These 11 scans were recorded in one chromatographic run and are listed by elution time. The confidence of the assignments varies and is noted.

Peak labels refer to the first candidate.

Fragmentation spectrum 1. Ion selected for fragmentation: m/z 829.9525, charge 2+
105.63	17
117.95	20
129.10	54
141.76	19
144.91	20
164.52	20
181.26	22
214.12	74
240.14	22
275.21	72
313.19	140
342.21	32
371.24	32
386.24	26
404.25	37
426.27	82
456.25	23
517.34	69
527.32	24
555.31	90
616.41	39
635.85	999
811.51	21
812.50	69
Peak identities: none made
Leading candidate: no peptide assigned

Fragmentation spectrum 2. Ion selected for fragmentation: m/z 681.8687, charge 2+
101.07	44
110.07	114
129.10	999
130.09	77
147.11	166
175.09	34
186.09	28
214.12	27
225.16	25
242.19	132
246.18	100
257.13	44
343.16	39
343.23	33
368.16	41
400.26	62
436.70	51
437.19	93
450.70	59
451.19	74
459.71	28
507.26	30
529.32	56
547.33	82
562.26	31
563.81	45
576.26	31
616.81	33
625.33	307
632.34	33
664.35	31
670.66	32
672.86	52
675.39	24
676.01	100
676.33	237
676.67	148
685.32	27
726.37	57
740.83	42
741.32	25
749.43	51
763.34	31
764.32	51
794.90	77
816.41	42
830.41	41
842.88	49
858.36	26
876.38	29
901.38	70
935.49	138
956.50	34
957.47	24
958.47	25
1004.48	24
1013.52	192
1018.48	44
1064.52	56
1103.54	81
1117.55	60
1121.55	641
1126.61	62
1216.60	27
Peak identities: none made
Leading candidate: no confident match

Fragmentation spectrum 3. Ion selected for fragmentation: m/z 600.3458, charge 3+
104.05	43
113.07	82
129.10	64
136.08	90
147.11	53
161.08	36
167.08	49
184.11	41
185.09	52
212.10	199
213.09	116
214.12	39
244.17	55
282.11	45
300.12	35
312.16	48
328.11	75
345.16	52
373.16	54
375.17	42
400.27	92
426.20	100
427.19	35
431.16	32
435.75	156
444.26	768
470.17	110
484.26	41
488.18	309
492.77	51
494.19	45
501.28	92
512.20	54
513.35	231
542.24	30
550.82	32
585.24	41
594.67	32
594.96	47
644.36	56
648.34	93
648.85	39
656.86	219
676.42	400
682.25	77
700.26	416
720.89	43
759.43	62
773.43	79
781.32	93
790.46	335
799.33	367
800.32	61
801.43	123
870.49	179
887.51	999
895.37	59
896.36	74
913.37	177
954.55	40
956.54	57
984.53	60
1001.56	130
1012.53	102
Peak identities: none made
Leading candidate: no reliable match

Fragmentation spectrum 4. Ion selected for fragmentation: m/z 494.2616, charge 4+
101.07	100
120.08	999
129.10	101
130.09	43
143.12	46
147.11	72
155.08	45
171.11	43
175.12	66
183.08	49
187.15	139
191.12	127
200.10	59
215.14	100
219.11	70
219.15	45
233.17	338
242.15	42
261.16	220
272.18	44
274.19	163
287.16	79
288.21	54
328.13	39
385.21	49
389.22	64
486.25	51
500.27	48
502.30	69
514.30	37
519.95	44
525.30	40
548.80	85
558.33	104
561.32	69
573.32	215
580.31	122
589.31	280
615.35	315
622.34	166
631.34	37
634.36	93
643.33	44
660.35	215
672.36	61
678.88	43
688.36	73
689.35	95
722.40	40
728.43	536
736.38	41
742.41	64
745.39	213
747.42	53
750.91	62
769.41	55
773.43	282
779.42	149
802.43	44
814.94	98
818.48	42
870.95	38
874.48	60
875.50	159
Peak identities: none made
Leading candidate: none found

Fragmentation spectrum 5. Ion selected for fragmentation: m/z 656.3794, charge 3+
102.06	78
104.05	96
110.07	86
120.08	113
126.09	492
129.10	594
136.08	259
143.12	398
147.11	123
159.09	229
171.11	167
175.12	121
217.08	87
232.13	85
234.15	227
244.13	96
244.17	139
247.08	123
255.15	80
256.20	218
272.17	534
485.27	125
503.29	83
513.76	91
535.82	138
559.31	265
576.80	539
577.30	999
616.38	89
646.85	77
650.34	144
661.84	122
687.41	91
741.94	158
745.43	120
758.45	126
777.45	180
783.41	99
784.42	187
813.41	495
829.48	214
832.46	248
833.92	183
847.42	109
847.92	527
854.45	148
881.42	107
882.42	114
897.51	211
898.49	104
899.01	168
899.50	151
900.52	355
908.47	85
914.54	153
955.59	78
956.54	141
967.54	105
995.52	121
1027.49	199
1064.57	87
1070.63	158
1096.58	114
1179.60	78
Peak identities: 147.11 (y1 +K), 234.15 (y2 +S), 559.31 (y5 +PVE), 687.41 (y6 +K), 758.45 (y7 +A), 829.48 (y8 +A), 900.52 (y9 +A), 1070.63 (y10 +K(+42.01)), 535.82 (y10 2+), 741.94 (y14 2+), 777.45 (y15 2+ +A), 899.01 (y17 2+ +DK), 171.11 (b2 +AV), 485.27 (b5 +DKA), 784.42 (b8 +VEA), 897.51 (b9 +I), 129.10 (y1-H2O), 143.12 (a2), 102.06 (imm(E)), 126.09 (imm(K(ac)-NH3))
Leading candidate: AVDKAVEAIK(+42.01)AAAKPVESK 99%
PTMs: acetylation on K10
Intensity explained: 36%
Source protein: Chaperonin GroEL (groEL, A0A1M6E6S5)
Position in protein: 123-141

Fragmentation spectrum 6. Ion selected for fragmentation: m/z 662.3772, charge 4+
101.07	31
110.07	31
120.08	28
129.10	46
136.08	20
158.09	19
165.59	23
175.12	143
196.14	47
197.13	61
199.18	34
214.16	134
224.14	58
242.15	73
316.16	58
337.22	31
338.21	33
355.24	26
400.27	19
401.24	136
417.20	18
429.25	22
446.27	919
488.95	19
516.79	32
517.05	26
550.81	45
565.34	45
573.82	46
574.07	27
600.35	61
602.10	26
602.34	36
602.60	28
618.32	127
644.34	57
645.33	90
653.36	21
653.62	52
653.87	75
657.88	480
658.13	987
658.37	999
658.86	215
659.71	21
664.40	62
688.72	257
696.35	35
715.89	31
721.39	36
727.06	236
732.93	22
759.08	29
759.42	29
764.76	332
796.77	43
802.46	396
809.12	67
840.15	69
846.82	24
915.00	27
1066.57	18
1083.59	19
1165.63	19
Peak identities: 175.12 (y1 +R), 401.24 (y6 2+), 550.81 (y9 2+ +LAD), 600.35 (y10 2+ +V), 664.40 (y11 2+ +K), 732.93 (y12 2+ +H), 488.95 (y12 3+), 659.71 (y17 3+), 688.72 (y18 3+ +S), 727.06 (y19 3+ +D), 764.76 (y20 3+ +L), 573.82 (y20 4+), 802.46 (y21 3+ +I), 602.10 (y21 4+), 840.15 (y22 3+ +L), 242.15 (b2 +QL), 355.24 (b3 +I), 1083.59 (b10), 158.09 (y1-NH3), 224.14 (b2-H2O), 337.22 (b3-H2O), 338.21 (b3-NH3), 565.34 (b5-H2O), 1066.57 (b10-NH3), 1165.63 (b11-NH3), 715.89 (b13-NH3 2+), 915.00 (b17-NH3 2+), 101.07 (a1), 214.16 (a2), 657.88 (precursor-H2O 4+), 658.13 (precursor-NH3 4+), 110.07 (imm(H)), 574.07 (y20 4+ isotope), 602.34 (y21 4+ isotope), 602.60 (y21 4+ 2nd isotope), 658.37 (precursor-NH3 4+ isotope)
Leading candidate: QLILDSGAREVHKVLADQTQIRR 99%
PTMs: none
Intensity explained: 69%
Source protein: CO-methylating acetyl-CoA synthase corrinoid iron-sulfur protein large subunit (SAMN02745219_00979, A0A1M6DNA6)
Position in protein: 228-250

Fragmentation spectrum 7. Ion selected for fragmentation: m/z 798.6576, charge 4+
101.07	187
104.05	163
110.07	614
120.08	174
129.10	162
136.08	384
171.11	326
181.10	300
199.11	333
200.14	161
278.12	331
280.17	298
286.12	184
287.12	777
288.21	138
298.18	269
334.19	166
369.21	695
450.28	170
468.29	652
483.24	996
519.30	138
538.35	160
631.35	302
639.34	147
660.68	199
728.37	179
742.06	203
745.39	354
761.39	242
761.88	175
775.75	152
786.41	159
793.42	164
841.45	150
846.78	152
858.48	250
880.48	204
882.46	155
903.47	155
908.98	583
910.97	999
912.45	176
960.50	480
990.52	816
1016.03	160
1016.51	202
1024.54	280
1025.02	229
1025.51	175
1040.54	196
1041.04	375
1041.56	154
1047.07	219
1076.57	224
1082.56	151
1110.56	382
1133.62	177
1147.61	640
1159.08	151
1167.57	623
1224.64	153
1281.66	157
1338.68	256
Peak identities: none made
Leading candidate: unassigned

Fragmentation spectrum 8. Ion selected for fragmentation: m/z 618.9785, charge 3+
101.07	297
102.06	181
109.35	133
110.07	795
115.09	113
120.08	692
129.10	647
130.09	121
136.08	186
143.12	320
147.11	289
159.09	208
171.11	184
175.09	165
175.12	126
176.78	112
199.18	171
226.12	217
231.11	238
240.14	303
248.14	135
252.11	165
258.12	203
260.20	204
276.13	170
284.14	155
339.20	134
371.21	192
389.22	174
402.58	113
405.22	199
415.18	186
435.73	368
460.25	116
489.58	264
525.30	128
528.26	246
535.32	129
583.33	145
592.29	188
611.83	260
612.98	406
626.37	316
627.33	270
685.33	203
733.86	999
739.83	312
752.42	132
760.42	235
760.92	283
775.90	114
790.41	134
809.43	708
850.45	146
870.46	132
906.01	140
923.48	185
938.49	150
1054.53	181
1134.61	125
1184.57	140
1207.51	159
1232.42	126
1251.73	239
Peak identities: none made
Leading candidate: none found

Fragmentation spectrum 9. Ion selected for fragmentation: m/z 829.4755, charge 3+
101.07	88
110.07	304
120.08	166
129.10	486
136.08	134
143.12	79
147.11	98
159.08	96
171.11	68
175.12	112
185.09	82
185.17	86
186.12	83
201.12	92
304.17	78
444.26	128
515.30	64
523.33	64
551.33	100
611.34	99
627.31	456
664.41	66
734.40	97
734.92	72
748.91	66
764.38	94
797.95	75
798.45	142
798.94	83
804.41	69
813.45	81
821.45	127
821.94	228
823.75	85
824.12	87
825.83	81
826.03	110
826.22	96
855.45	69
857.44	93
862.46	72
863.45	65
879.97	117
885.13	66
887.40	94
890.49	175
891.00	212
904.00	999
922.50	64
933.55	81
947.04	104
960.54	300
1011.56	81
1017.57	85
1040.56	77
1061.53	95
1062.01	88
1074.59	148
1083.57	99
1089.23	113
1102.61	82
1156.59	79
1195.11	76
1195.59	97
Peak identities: none made
Leading candidate: none found

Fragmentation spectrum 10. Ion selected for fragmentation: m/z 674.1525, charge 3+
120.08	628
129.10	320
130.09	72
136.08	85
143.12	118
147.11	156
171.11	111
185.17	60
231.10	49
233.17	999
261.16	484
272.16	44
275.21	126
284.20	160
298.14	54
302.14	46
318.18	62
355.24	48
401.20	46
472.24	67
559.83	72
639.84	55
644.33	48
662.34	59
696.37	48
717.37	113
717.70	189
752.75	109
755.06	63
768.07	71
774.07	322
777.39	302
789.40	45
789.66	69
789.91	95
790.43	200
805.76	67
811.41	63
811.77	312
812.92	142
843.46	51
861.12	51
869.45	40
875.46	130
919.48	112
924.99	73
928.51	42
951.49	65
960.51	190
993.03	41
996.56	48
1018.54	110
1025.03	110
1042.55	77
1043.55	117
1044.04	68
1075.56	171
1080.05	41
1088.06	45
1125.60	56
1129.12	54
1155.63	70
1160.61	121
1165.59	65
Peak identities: none made
Leading candidate: not identified

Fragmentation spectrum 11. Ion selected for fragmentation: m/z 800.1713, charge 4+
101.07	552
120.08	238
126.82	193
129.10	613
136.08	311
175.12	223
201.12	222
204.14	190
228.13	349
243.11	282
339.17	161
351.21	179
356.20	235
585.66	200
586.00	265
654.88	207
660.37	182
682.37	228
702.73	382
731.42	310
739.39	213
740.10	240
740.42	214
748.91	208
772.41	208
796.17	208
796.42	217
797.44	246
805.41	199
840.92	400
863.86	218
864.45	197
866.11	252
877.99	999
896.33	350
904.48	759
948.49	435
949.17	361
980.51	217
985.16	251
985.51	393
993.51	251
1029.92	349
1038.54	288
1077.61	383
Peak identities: none made
Leading candidate: no confident match

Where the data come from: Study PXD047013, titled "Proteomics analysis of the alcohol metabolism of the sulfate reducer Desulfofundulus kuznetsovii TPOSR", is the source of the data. Taxon: Desulfofundulus sp. TPOSR. Experimental condition: strain: TPOSR (DSM 110707); genome: GCF_011393055.1; material: cells; treatment: lactate (20 mM) as electron donor; time: mid-exponential phase. Digestion of the proteins employed trypsin. Mass spectrometer: Orbitrap Exploris 480. Fragmentation method: HCD.